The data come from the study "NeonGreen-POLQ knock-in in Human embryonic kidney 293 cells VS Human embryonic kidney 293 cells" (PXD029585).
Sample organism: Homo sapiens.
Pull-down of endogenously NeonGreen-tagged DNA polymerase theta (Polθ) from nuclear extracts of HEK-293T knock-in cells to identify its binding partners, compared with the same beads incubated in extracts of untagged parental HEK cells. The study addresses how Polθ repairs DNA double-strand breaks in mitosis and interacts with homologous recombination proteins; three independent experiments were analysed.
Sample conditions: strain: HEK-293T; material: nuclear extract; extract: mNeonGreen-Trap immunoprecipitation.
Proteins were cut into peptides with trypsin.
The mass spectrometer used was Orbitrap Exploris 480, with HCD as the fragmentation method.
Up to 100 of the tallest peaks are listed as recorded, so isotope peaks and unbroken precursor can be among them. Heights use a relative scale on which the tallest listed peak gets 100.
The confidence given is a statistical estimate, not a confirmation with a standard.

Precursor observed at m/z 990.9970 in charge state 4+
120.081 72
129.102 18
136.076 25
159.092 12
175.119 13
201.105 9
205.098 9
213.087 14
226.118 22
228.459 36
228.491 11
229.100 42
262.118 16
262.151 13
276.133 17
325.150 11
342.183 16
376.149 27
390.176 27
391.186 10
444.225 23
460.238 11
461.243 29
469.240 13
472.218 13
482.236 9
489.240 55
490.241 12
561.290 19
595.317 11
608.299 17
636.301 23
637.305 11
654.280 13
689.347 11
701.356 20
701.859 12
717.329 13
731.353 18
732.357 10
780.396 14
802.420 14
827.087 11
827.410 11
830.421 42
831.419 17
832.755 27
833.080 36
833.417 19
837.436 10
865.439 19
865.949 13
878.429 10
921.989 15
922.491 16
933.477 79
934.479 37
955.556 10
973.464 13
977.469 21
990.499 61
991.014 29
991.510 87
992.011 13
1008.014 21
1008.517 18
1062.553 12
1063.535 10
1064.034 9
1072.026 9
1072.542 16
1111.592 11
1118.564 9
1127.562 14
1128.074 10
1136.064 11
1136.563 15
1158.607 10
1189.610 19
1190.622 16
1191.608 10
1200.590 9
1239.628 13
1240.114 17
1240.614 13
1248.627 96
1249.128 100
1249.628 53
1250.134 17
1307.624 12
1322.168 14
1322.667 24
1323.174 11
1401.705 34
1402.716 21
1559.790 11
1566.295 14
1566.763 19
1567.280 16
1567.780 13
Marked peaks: y1 175.119 | y2 262.151 | y3 391.186 | y5 561.290 | y6 689.347 | y8 933.477 | y10 1189.610 | y10(2+) 595.317 | y12 1401.705 | y12(2+) 701.356 | y14 1559.790 | y14(2+) 780.396 | y16(2+) 865.439 | y17(2+) 921.989 | y19(2+) 1008.014 | y20(2+) 1072.026 | y21(2+) 1136.064 | y23(2+) 1248.627 | y23(3+) 832.755 | y24(2+) 1322.168 | y28(2+) 1566.295 | b3 262.118 | b4 390.176 | b5 489.240 | b7 717.329 | b8 830.421 | y20-NH3(2+) 1063.535 | y21-NH3(2+) 1127.562 | y22-NH3(2+) 1191.608 | y23-H2O(2+) 1239.628 | y23-NH3(2+) 1240.114 | b5-NH3 472.218 | a8 802.420 | int. PM-CO 201.105 | int. GF 205.098 | int. PD 213.087 | int. PQ 226.118 | int. PM 229.100 | int. FQ 276.133 | int. PMI 342.183 | int. PDY 376.149 | int. PDQK 469.240 | int. PQQQ 482.236 | int. PDYLF 636.301 | int. PQQQGD 654.280 | imm. F 120.081 | imm. Y 136.076 | b5 isotope 490.241 | int. PDYLF isotope 637.305 | y12(2+) isotope 701.859 | b8 isotope 831.419 | y17(2+) isotope 922.491 | y8 isotope 934.479 | y19(2+) isotope 1008.517 | y20-NH3(2+) isotope 1064.034 | y21(2+) isotope 1136.563 | y10 isotope 1190.622 | y23-NH3(2+) isotope 1240.614 | y23(2+) isotope 1249.128 | y23(2+) 2nd isotope 1249.628 | y23(2+) 3rd isotope 1250.134 | y24(2+) isotope 1322.667 | y24(2+) 2nd isotope 1323.174 | y12 isotope 1402.716
Interpretation: GGFQVPMIPDYLFPQQQGDLGLGTPDQKPFQGLESR, 0.99
PTMs: none; Elemental formula: C179H270N46O54S; Monoisotopic mass: 3959.9516 Da; Error: +1.8 ppm; Matched intensity: 68%; Taxon: Homo sapiens; Observed mass: 3959.959 Da; Order not shown by the fragments: G1-F3, P6-M7, P9-L12, P14-Q15, G18-D19, G21-L22, G23-T24, P25-D26, Q27-K28, P29-F30, G32-L33